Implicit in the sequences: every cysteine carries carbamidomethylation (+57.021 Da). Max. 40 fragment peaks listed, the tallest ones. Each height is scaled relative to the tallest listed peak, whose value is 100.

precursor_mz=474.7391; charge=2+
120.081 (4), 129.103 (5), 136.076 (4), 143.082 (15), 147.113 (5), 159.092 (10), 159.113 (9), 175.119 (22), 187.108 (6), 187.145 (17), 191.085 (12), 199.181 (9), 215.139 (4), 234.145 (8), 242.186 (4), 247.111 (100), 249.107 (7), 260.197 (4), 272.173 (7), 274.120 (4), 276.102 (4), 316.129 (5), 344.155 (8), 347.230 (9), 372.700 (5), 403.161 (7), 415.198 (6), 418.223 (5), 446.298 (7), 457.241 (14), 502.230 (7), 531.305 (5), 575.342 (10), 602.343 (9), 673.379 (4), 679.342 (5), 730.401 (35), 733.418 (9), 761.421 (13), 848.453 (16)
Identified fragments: imm W 159.09, y1+ 175.12, a2+ 191.09, b3+ 276.10, y3+ 418.22, y4+ 531.31, y5+ 602.34, y6+ 673.38, y7+ 730.40
Best hit: SMGAAIWGR
Probability: 99%
Modified residues: none
Elemental formula: C41H65N13O11S
Theoretical neutral mass: 947.4647 Da
Mass error: -1.1 ppm
Matched intensity: 24%
Backbone bonds with an ion: 6 of 8
Probable second peptide in the scan: VSWEVISK, charge 2, m/z 474.26; its peaks: y1+ 147.11, b2+ 187.11, y2+ 234.15, y3+ 347.23, y4+ 446.30, b4+ 502.23, y5+ 575.34, y6+ 761.42, y7+ 848.45

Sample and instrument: Source species: Moorella thermoacetica ATCC 39073. Experimental condition: strain: ATCC 39073. Enzyme: trypsin. MS instrument: Orbitrap Fusion Lumos | fragmentation: HCD.